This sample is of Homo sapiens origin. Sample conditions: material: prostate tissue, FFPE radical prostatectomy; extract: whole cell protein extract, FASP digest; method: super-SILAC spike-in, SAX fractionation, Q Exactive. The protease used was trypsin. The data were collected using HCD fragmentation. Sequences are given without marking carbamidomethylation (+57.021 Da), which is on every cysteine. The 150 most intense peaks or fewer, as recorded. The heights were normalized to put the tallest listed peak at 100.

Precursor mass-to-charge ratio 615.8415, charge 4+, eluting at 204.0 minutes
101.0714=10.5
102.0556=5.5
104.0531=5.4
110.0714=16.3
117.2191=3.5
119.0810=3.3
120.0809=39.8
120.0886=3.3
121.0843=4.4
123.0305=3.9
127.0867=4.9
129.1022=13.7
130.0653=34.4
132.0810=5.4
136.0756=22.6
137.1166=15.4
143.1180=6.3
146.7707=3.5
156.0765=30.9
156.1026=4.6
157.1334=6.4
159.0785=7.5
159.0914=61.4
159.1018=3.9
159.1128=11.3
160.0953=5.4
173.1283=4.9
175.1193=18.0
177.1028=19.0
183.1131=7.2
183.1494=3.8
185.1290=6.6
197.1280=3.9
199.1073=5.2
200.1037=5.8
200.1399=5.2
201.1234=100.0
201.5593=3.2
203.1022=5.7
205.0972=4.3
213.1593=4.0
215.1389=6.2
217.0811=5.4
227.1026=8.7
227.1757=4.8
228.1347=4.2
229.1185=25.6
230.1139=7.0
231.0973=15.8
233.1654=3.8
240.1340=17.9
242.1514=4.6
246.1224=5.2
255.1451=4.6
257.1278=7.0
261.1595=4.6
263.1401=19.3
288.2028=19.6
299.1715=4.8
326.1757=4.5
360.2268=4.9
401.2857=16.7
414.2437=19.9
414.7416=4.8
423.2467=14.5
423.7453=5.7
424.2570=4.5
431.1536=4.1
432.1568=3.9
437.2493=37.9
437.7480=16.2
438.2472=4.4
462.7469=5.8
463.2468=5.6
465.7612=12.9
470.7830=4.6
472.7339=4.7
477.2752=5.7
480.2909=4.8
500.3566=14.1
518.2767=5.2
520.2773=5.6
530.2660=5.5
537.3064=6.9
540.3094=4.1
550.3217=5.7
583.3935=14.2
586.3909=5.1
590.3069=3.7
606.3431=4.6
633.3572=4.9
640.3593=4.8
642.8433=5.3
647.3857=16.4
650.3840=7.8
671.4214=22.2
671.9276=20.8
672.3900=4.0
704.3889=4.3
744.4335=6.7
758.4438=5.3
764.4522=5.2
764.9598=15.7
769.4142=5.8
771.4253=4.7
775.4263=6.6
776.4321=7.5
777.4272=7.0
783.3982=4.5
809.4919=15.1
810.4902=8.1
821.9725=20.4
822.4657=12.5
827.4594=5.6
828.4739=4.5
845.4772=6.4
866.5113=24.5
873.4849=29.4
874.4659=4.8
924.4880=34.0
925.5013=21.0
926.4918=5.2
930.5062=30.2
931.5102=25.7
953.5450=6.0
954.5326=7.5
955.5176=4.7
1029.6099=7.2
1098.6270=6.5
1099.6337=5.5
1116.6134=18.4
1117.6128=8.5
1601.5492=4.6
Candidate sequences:
1. DLPPSVHLLTLASWGPEM[Oxidation]VLLR, 99%
Mods: oxidation on M18 | Monoisotopic mass: 2459.3247 Da | Mass error: +5.0 ppm | Matched intensity: 40% | From protein: Lysosomal alpha-mannosidase (MAN2B1, O00754) | Location: 895-916
Peak assignments: [(175.1193, "y1"), (288.2028, "y2"), (401.2857, "y3"), (500.3566, "y4"), (647.3857, "y5"), (776.4321, "y6"), (873.4849, "y7"), (437.2493, "y7^2"), (930.5062, "y8"), (465.7612, "y8^2"), (1116.6134, "y20^2"), (229.1185, "b2"), (326.1757, "b3"), (537.3064, "b10^2"), (583.3935, "y5-64"), (809.4919, "y7-64"), (866.5113, "y8-64"), (954.5326, "b9-18"), (201.1234, "a2"), (102.0556, "E immonium"), (104.0531, "M immonium"), (110.0714, "H immonium"), (159.0914, "W immonium"), (160.0953, "W immonium iso1"), (437.7480, "y7^2 iso1"), (438.2472, "y7^2 iso2"), (810.4902, "y7-64 iso1"), (931.5102, "y8 iso1")]